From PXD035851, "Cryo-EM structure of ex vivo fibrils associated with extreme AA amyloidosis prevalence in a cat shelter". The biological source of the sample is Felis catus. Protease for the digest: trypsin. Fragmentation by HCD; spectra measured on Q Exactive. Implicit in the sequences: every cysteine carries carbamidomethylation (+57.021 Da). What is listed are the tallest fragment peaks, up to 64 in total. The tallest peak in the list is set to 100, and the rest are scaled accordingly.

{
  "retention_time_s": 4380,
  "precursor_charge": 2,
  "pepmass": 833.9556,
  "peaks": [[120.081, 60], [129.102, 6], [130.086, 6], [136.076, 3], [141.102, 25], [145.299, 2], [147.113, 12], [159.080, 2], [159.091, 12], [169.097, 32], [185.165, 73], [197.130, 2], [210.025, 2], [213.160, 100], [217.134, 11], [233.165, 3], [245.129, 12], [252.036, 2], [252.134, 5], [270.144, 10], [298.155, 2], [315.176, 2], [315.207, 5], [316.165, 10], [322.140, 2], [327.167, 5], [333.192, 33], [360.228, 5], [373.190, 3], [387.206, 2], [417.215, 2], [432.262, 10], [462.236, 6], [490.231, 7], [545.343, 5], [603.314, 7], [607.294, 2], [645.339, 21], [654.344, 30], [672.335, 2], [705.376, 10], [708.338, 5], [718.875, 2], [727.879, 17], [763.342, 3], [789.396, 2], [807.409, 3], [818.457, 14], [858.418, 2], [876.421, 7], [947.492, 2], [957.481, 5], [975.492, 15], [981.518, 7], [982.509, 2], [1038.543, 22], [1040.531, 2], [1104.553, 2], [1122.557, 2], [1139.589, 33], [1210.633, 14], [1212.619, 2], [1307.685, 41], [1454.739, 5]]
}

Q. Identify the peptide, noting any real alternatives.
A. VLFPATGYLCLVWK
Confidence: 0.99

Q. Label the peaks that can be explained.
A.
213.160 b2
185.165 a2
120.081 Imm-F
1307.685 y11
333.192 y2
1139.589 y9
169.097 internal PA
654.344 y11++
141.102 internal PA-CO
1038.543 y8
645.339 y11-H2O++
727.879 y12++
818.457 y6
1210.633 y10
159.091 Imm-W
147.113 y1
245.129 internal FP
217.134 internal FP-CO
705.376 y5
270.144 internal PAT
432.262 y3
316.165 y2-NH3
603.314 internal PATGYL
490.231 internal PATGY
981.518 y7
129.102 y1-H2O
130.086 y1-NH3
1454.739 y12
360.228 b3
327.167 internal PATG
545.343 y4
252.134 internal PAT-H2O
136.076 Imm-Y
373.190 internal CLV
322.140 internal TGY
1122.557 b10
417.215 internal FPAT
387.206 internal LCL
718.875 y12-H2O++
1104.553 b10-H2O